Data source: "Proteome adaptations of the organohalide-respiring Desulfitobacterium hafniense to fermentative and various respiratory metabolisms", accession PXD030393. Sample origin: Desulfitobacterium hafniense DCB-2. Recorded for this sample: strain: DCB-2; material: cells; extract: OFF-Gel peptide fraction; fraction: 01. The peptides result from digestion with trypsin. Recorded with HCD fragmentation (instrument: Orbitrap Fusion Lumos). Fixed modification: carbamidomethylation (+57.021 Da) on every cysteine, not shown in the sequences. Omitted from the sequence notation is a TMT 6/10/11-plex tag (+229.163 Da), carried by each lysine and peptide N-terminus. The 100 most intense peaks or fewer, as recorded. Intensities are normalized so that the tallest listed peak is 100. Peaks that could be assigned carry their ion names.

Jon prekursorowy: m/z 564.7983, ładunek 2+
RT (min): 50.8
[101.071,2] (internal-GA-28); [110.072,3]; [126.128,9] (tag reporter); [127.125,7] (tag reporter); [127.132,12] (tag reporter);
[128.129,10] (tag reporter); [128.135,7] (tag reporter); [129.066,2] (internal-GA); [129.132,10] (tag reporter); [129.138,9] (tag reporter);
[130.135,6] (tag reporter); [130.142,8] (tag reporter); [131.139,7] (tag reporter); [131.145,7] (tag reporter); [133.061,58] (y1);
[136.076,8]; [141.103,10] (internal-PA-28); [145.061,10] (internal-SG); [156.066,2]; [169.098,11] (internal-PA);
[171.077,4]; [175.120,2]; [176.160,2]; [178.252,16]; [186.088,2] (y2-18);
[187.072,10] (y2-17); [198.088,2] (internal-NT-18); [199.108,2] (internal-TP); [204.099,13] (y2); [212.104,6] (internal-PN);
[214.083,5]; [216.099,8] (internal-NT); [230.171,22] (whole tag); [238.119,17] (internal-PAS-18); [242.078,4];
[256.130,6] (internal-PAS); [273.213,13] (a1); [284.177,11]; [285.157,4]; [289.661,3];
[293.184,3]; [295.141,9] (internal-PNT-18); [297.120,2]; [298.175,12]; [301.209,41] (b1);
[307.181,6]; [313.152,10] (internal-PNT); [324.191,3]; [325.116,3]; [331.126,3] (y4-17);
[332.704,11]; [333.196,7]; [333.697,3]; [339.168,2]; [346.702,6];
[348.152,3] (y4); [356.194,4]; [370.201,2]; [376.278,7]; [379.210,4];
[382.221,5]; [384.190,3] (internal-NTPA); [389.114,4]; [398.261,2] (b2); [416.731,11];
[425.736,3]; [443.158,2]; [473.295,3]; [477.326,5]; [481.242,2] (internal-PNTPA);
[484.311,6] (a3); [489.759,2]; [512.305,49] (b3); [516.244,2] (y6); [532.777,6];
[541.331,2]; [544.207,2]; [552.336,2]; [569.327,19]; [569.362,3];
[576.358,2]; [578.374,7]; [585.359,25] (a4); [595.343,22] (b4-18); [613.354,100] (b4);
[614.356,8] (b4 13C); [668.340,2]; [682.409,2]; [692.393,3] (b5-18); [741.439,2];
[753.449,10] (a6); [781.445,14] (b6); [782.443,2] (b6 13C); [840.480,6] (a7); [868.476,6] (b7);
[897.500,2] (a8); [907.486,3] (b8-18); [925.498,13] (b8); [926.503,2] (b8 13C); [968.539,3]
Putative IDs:
1) APNTPASGAN - 99%
Mods: only the fixed ones; Formula: C44[13C]4H78N13[15N]O17; Calculated monoisotopic mass: 1127.5774 Da; Error: +4.1 ppm; Backbone bonds with an ion: 8 of 9; Species: Achromobacter lyticus; Observed mass: 1127.582 Da; Residues the ladder does not order: P5-A6